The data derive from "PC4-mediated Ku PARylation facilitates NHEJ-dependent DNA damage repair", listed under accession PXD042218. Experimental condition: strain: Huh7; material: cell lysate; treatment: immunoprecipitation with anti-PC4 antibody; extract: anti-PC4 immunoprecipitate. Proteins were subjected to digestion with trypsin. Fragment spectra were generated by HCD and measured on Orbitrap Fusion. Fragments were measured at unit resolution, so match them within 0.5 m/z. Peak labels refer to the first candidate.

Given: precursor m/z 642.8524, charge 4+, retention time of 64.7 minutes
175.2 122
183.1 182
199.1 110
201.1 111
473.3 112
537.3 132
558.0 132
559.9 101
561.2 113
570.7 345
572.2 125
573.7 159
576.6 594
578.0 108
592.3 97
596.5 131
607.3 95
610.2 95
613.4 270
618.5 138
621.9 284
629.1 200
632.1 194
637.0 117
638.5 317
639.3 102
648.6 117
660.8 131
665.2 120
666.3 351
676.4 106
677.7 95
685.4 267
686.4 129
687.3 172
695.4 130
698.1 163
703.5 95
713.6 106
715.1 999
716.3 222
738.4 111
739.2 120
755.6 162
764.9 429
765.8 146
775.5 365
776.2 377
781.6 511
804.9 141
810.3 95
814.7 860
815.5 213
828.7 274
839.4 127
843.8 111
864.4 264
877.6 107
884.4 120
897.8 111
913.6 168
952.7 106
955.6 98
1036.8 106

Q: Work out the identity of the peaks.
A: 175.2 -> y_1 +R, 473.3 -> y_4 +VQA, 814.7 -> y_7 +ELV, 558.0 -> y_9^2 +YH, 715.1 -> y_12^2 +VSQ, 764.9 -> y_13^2 +V, 828.7 -> y_14^2 +K, 864.4 -> y_15^2 +A, 576.6 -> y_15^3, 781.6 -> y_21^3, 713.6 -> b_7, 913.6 -> b_9 +EA, 570.7 -> b_11^2 +KV, 695.4 -> b_7-18, 638.5 -> p-18^4

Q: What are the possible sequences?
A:
#1 KVQAAQSEAKVVSQYHELVVQAR (99%)

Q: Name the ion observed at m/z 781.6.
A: The m/z 781.6 peak is y_21^3, meaning the last 21 residues (QAAQSEAKVVSQYHELVVQAR), charge 3+.